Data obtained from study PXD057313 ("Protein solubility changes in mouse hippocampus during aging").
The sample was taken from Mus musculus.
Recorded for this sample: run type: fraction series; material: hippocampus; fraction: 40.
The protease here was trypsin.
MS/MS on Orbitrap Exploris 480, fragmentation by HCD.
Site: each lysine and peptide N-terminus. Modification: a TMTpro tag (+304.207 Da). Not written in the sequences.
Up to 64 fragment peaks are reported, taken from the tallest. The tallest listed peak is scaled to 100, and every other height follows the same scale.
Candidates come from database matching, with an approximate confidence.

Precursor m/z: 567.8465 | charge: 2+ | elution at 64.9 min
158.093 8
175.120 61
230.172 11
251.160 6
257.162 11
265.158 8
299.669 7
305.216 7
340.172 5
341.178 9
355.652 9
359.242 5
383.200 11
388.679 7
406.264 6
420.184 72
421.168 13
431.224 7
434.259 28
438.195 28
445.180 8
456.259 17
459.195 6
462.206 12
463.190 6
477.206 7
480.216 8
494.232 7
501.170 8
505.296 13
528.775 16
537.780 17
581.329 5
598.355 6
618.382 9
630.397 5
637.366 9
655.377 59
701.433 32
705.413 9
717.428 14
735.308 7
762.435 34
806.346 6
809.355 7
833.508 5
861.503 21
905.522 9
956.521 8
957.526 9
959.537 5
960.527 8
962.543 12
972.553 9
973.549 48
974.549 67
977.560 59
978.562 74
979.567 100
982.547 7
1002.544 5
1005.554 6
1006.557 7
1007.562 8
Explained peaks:
| m/z | ion |
|---|---|
| 175.120 | y1 +R |
| 630.397 | y6 |
| 701.433 | y7 +A |
| 434.259 | b1 +E |
| 505.296 | b2 +A |
| 618.382 | b3 +L |
| 705.413 | b4 +S |
| 762.435 | b5 +G |
| 861.503 | b6 +V |
| 158.093 | y1-17 |
| 257.162 | y2-17 |
| 406.264 | a1 |
| 833.508 | a6 |
| 305.216 | intact tag |
Possible peptides:
1) EALSGVVR - high
Monoisotopic mass: 1133.6729 Da
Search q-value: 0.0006
Species: Mus musculus
Precursor neutral mass: 1133.678 Da
Order not shown by the fragments: none